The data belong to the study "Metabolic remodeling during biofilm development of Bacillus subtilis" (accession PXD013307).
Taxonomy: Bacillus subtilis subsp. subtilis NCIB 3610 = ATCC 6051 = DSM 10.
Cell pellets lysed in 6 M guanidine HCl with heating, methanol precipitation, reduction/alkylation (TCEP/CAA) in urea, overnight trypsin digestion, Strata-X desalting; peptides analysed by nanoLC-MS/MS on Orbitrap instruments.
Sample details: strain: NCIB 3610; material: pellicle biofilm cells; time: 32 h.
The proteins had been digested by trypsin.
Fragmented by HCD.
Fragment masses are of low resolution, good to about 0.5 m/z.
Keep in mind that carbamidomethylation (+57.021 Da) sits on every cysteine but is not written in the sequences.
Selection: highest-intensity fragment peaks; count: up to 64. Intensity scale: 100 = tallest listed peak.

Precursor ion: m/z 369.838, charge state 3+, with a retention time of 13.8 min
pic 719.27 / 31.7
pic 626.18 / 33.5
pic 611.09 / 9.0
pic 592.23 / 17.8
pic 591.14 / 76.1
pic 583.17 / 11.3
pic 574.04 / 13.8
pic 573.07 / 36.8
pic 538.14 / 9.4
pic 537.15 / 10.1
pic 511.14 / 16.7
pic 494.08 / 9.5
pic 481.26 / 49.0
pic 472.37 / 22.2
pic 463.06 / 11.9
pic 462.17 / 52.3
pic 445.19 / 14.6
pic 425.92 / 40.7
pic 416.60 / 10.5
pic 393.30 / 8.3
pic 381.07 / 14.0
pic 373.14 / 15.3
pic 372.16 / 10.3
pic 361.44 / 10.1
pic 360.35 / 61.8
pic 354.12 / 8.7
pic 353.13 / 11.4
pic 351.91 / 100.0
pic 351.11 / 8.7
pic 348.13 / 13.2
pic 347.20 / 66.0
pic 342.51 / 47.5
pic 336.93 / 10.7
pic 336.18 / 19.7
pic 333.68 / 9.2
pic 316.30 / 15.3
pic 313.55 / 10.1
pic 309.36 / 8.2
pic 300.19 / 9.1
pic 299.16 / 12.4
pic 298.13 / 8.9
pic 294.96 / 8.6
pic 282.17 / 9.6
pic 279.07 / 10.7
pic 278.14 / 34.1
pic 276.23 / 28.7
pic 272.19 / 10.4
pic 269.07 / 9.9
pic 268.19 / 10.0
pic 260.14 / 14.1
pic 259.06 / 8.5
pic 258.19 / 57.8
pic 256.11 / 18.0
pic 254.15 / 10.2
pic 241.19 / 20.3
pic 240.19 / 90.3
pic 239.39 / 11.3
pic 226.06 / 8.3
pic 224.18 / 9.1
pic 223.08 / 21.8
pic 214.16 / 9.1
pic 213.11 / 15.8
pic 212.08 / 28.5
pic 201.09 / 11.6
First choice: EQMKEDAEK (99%)
PTMs: none | Chemical formula: C44H74N12O19S | Share of listed intensity explained: 36% | Protein match: Trigger factor (tig, P80698) | Residues: 347-355 | Precursor neutral mass: 1106.492 Da | Residues whose order the peaks leave open: E1-Q2
Annotation:
  276.23 y2+
  347.20 y3+
  462.17 y4+
  591.14 y5+
  719.27 y6+
  360.35 y6++
  425.92 y7++
  258.19 b2+
  381.07 b6++
  481.26 b8++
  463.06 y4+ 13C
  592.23 y5+ 13C